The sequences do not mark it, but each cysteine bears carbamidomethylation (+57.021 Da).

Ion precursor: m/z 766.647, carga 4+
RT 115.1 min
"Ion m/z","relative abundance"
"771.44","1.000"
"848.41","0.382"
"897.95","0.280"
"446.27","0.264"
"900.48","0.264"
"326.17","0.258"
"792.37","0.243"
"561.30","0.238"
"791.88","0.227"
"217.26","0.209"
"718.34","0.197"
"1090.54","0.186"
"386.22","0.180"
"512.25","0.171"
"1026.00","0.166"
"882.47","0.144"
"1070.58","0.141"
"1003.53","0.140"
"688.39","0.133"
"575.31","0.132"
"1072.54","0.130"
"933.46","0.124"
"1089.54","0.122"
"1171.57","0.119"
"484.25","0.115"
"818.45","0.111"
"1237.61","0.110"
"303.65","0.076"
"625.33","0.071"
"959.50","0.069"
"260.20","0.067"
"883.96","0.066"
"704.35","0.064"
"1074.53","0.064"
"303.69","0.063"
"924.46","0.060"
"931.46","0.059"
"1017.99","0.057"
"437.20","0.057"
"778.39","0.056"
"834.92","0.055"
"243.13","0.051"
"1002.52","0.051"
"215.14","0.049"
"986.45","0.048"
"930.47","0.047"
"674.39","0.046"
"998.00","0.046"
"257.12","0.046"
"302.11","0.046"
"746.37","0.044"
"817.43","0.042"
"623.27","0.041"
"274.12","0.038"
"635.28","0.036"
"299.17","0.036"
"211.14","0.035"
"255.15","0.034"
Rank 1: GFFGSKPFSQTNHFLVAQGLEPIDWLK, probability 0.99
Modifications: none
Molecular formula: C146H211N35O38
Calculated monoisotopic mass: 3062.5654 Da
Explained intensity: 64%
Backbone bonds with an ion: 13 of 26
Taxon: Streptococcus mutans
Neutral mass: 3062.559 Da
Matched peaks:
int PI 211.14
int LE-CO 215.14
int LE 243.13
int AQG 257.12
y2 260.20
int DW-CO 274.12
int VAQ 299.17
int DW 302.11
b6-H2O^2 303.65
int PID 326.17
y6^2 386.22
y3 446.27
int PIDW 512.25
y4 561.30
int PIDWL 625.33
y5 674.39
b7-NH3 704.35
b13^2 718.34
y6 771.44
b14^2 791.88
b15^2 848.41
y7-H2O 882.47
b16^2 897.95
y7 900.48
b17-H2O^2 924.46
b17^2 933.46
b19^2 1026.00
y9 1070.58

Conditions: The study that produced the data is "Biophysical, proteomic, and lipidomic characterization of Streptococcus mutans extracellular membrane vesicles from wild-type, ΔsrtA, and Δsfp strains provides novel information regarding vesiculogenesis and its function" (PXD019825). The specimen is from Streptococcus mutans serotype C. Conditions of this sample: material: cytoplasmic membrane; medium: Terleckyj defined medium; genotype: wild type. Proteins were cut into peptides with trypsin. Recorded on Q Exactive HF.